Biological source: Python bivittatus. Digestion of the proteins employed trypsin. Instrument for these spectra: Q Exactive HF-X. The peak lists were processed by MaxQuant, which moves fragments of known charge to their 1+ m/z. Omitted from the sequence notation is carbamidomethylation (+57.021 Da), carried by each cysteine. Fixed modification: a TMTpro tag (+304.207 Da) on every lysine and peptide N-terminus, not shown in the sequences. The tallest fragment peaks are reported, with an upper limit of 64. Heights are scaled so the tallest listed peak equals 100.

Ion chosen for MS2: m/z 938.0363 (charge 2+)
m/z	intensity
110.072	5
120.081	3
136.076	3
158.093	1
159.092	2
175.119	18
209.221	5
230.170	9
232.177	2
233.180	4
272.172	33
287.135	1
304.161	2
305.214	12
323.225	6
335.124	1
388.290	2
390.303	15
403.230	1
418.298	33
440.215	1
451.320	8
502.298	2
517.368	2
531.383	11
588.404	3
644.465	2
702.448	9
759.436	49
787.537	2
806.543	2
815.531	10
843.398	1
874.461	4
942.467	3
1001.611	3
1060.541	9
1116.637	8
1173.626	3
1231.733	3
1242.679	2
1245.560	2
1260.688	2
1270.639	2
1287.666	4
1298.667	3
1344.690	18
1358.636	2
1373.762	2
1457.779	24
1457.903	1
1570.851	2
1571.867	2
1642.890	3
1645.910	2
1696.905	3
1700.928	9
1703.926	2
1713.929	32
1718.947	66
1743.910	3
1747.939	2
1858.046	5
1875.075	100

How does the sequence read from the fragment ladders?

Converting the precursor at m/z 938.0363 (2+) to neutral mass gives 1874.058 Da.

Beginning at water plus a proton (19.018), read the y ions from the C-terminus:
y1 175.119: +156.101 = R
y2 304.161: +129.042 = E
y3 403.230: +99.069 = V
y4 502.298: +99.068 = V
y(n) 759.436: +257.138 = perhaps R + T (order unknown)
y(n) 874.461: +115.025 = D
y(n) 1060.541: +186.080 = W
y(n) 1173.626: +113.085 = L/I
y(n) 1287.666: +114.040 = N
y(n) 1344.690: +57.024 = G
y(n) 1457.779: +113.089 = L/I
Last y -> MH+ (whole peptide): 417.29 = L/I with the terminal +304.21

Series: b; read from: N-terminus; start: a proton (1.007):
b1 418.298: +417.291 = L/I with the terminal +304.21
b2 531.383: +113.085 = L/I
b3 588.404: +57.021 = G
b4 702.448: +114.044 = N
b5 815.531: +113.083 = L/I
b6 1001.611: +186.080 = W
b7 1116.637: +115.026 = D
b9 1260.688: +144.051 = perhaps G + S (order unknown)
b10 1373.762: +113.074 = L/I

From these steps alone: LLGNLWD[144.051]LVVER. L stands for leucine or isoleucine, which have the same mass.

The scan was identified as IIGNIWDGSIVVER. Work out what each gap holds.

GS accounts for the 144.051 gap (calc. 144.053).
Whole peptide: calculated 1874.059 Da, measured 1874.058.

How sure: 99%
Assignments: {"158.093": "y1-17", "159.092": "imm W", "175.119": "y1", "287.135": "y2-17", "304.161": "y2", "305.214": "cleaved tag", "390.303": "a1", "403.230": "y3", "418.298": "b1", "502.298": "y4", "531.383": "b2", "588.404": "b3", "702.448": "b4", "759.436": "y7", "787.537": "a5", "815.531": "b5", "874.461": "y8", "1001.611": "b6", "1060.541": "y9", "1116.637": "b7", "1173.626": "y10", "1242.679": "b9-18", "1260.688": "b9", "1270.639": "y11-17", "1287.666": "y11", "1344.690": "y12", "1373.762": "b10", "1457.779": "y13", "1875.075": "precursor"}